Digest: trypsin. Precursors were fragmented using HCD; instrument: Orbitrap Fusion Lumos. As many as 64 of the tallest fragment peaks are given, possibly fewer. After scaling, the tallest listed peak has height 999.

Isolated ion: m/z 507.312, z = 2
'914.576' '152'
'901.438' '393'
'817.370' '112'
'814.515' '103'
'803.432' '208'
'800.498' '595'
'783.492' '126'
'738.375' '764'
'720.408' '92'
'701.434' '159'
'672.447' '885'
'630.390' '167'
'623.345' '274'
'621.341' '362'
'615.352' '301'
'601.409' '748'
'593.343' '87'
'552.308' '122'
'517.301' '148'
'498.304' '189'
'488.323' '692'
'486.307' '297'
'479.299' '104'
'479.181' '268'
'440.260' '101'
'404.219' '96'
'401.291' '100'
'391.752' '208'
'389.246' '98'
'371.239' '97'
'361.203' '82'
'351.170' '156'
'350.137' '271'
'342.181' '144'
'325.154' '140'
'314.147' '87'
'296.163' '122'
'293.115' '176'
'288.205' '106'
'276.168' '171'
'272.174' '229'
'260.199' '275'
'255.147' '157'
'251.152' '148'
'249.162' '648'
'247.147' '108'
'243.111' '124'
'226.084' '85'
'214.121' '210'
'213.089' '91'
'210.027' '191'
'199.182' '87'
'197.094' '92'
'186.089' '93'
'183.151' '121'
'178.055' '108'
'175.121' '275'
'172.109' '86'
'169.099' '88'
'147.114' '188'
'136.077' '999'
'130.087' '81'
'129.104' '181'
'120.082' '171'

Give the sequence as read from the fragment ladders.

The neutral mass of the precursor (m/z 507.312, 2+) is 1012.609 Da.

y ions read from the C-terminal end; the starting point is water plus a proton (19.018):
y1 175.121: +156.103 = R
y2 288.205: +113.084 = L/I
y3 401.291: +113.086 = L/I
y4 488.323: +87.032 = S
y5 601.409: +113.086 = L/I
y6 672.447: +71.038 = A
What remains between the final y ion and the whole peptide (MH+)? 341.17 = a stretch that the mass alone does not identify

The b ladder begins at 1.007 (a proton) and is read from the N-terminus:
b2 214.121: +213.114 = a gap that may be G + R, or N + V (this step gives no order)
b3 342.181: +128.060 = Q

These singly charged ions give only part of the sequence: {213.114}QALSLLR. Read L as L or I.

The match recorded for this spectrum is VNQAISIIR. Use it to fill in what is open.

The gap of 213.114 is VN, calculated 213.111.
Peptide mass: 1012.603 Da (calculated).

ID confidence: 0.99
Identified fragments:
672.447	y6
601.409	y5
488.323	y4
175.121	y1
214.121	b2
391.752	y7-H2O^2
498.304	parent-H2O^2
342.181	b3
325.154	b3-NH3
288.205	y2
401.291	y3
197.094	b2-NH3
314.147	internal-NQA
Another precursor seems to contribute: LYDAYELK, charge 2, m/z 507.77; its peaks: y1 147.114, y2 260.199, y3 389.246, y4 552.308, y5 623.345, y6 738.375, y7 901.438